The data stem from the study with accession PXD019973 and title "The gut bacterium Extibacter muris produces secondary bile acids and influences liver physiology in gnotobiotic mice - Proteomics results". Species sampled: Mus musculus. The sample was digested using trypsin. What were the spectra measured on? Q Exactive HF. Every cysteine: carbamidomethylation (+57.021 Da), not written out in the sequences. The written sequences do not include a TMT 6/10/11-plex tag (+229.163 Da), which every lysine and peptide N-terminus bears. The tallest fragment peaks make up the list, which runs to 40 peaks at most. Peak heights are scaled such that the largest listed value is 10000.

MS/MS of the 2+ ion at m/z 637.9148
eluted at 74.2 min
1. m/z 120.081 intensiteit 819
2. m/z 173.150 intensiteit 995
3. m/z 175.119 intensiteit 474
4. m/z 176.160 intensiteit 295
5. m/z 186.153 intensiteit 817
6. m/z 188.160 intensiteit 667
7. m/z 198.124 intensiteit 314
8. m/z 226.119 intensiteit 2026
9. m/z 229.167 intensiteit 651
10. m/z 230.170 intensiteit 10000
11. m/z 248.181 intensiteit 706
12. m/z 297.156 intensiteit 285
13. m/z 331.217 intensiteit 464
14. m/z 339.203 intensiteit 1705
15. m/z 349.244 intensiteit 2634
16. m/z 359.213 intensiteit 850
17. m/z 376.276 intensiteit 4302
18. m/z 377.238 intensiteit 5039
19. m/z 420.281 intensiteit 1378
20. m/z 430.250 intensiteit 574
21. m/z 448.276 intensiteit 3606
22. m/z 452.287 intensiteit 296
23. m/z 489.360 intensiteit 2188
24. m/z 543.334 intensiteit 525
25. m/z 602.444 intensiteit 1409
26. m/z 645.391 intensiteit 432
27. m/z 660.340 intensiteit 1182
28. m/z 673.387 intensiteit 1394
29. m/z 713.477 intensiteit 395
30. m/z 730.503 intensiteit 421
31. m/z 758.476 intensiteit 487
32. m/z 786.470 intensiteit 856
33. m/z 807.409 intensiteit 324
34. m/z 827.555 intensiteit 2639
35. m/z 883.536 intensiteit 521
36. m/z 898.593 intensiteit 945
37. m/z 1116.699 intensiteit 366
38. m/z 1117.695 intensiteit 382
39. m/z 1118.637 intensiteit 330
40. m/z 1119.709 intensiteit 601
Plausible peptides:
#1 FAPQLLK: 0.99
Formula: C56[13C]8H105N11[15N]2O13
Monoisotopic mass: 1273.8164 Da
Mass error: -1.1 ppm
Matched intensity: 80%
Cleavages seen: 6 of 6
Cleavage: one end was not made by the enzyme
Assignments: 120.081: immonium F | 198.124: int PQ-CO | 226.119: int PQ | 230.170: tag ion | 297.156: int APQ | 339.203: int PQL | 349.244: a1 | 376.276: y1 | 377.238: b1 | 420.281: a2 | 448.276: b2 | 452.287: int PQLL | 489.360: y2 | 602.444: y3 | 645.391: a4 | 673.387: b4 | 713.477: y4-NH3 | 730.503: y4 | 758.476: a5 | 786.470: b5 | 827.555: y5 | 898.593: y6